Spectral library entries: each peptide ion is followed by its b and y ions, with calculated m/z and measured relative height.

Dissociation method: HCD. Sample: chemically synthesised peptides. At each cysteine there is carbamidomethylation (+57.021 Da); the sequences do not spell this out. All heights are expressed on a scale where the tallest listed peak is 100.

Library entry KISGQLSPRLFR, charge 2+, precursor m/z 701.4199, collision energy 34
- 175.119  100 "y1"
- 242.186  13 "b2"
- 322.187  7 "y2"
- 435.271  9 "y3"
- 537.314  6 "y9++"
- 580.830  43 "y10++"
- 637.372  23 "y11++"
- 714.414  6 "b7"
- 888.541  6 "y7"
- 1160.653  18 "y10"
- 1227.721  14 "b11"

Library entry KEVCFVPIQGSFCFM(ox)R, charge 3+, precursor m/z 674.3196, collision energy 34
- 175.119  19 "y1"
- 235.115  3 "y3++"
- 258.145  5 "b2"
- 322.154  3 "y2"
- 332.660  3 "b5++"
- 357.213  8 "b3"
- 382.194  8 "b6++"
- 388.665  5 "y5++"
- 430.720  7 "b7++"
- 469.223  17 "y3"
- 517.244  14 "b4"
- 579.802  3 "b10++"
- 629.253  24 "y4"
- 629.789  3 "y10++"
- 664.312  44 "b5"
- 763.381  100 "b6"
- 776.322  12 "y5"
- 860.433  5 "b7"
- 863.354  10 "y6"
- 920.375  35 "y7"
- 973.518  20 "b8"
- 1048.434  15 "y8"
- 1101.576  3 "b9"
- 1258.571  3 "y10"

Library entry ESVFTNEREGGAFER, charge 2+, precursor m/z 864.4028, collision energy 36
- 175.119  100 "y1"
- 217.082  31 "b2"
- 304.162  8 "y2"
- 316.150  19 "b3"
- 451.230  9 "y3"
- 461.230  39 "y8++"
- 463.219  2 "b4"
- 522.267  5 "y4"
- 525.752  3 "y9++"
- 579.289  9 "y5"
- 582.773  6 "y10++"
- 633.297  8 "y11++"
- 636.310  51 "y6"
- 706.831  9 "y12++"
- 756.365  5 "y13++"
- 765.353  33 "y7"
- 799.882  43 "y14++"
- 963.453  8 "b8"
- 1092.496  8 "b9"
- 1206.539  12 "b11"
- 1277.576  7 "b12"
- 1424.644  8 "b13"
- 1553.687  14 "b14"

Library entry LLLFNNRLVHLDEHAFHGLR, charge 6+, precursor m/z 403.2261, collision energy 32
- 175.119  38 "y1"
- 227.175  23 "b2"
- 241.645  49 "y4++"
- 288.203  11 "y2"
- 315.180  15 "y5++"
- 345.224  95 "y3"
- 350.698  14 "y6++"
- 361.177  5 "y9+++"
- 419.228  44 "y7++"
- 444.558  8 "y11+++"
- 482.283  100 "y4"
- 483.749  14 "y8++"
- 541.262  34 "y9++"
- 597.804  28 "y10++"
- 629.352  81 "y5"
- 643.338  18 "y16+++"
- 666.334  25 "y11++"
- 692.361  11 "y17+++"
- 700.389  75 "y6"
- 837.448  16 "y7"
- 966.490  9 "y8"
- 1081.517  17 "y9"

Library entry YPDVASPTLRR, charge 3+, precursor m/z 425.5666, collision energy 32
- 175.119  13 "y1"
- 261.123  2 "b2"
- 321.706  9 "y5++"
- 331.220  1 "y2"
- 365.222  12 "y6++"
- 376.150  2 "b3"
- 400.741  31 "y7++"
- 444.304  1 "y3"
- 450.275  87 "y8++"
- 475.219  1 "b4"
- 507.788  100 "y9++"
- 545.352  1 "y4"
- 556.315  50 "y10++"
- 642.405  7 "y5"
- 729.437  3 "y6"
- 800.474  3 "y7"
- 899.542  1 "y8"
- 1014.569  1 "y9"

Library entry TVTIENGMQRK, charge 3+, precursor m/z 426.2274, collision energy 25
- 147.113  5 "y1"
- 201.123  31 "b2"
- 216.140  2 "y3++"
- 281.660  1 "y4++"
- 302.171  2 "b3"
- 303.214  2 "y2"
- 310.171  5 "y5++"
- 367.192  3 "y6++"
- 431.272  4 "y3"
- 431.714  15 "y7++"
- 488.256  9 "y8++"
- 538.779  100 "y9++"
- 562.313  3 "y4"
- 565.785  1 "b10++"
- 588.314  5 "y10++"
- 619.334  13 "y5"
- 733.377  7 "y6"
- 846.403  3 "b8"
- 862.420  16 "y7"
- 975.504  1 "y8"

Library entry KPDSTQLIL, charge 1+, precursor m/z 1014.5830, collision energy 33
- 226.155  9 "b2"
- 341.182  19 "b3"
- 428.214  13 "b4"
- 657.320  46 "b6"
- 770.404  100 "b7"
- 883.488  86 "b8"

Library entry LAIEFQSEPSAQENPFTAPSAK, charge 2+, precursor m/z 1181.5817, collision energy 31
- 185.128  14 "b2"
- 218.150  3 "y2"
- 298.213  10 "b3"
- 305.182  3 "y3"
- 402.235  70 "y4"
- 427.255  11 "b4"
- 473.272  21 "y5"
- 574.320  24 "y6"
- 574.324  24 "b5"
- 702.382  4 "b6"
- 722.857  4 "y14++"
- 789.414  2 "b7"
- 818.441  42 "y8"
- 918.457  4 "b8"
- 932.484  13 "y9"
- 1061.526  11 "y10"
- 1189.585  9 "y11"
- 1260.622  8 "y12"
- 1347.654  4 "y13"
- 1444.707  100 "y14"
- 1573.749  9 "y15"
- 1660.781  18 "y16"

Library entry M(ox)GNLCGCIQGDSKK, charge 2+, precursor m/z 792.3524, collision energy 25
- 147.113  18 "y1"
- 205.064  31 "b2"
- 275.208  7 "y2"
- 319.107  48 "b3"
- 362.240  48 "y3"
- 432.191  44 "b4"
- 477.267  9 "y4"
- 534.288  59 "y5"
- 576.760  9 "y10++"
- 592.222  25 "b5"
- 633.302  5 "y11++"
- 649.243  4 "b6"
- 662.347  42 "y6"
- 690.324  35 "y12++"
- 718.835  11 "y13++"
- 775.431  15 "y7"
- 809.274  8 "b7"
- 922.358  10 "b8"
- 935.461  16 "y8"
- 992.483  80 "y9"
- 1050.417  21 "b9"
- 1107.438  4 "b10"
- 1152.514  100 "y10"
- 1222.465  28 "b11"
- 1265.598  35 "y11"
- 1379.641  8 "y12"
- 1436.662  5 "y13"
- 1437.592  7 "b13"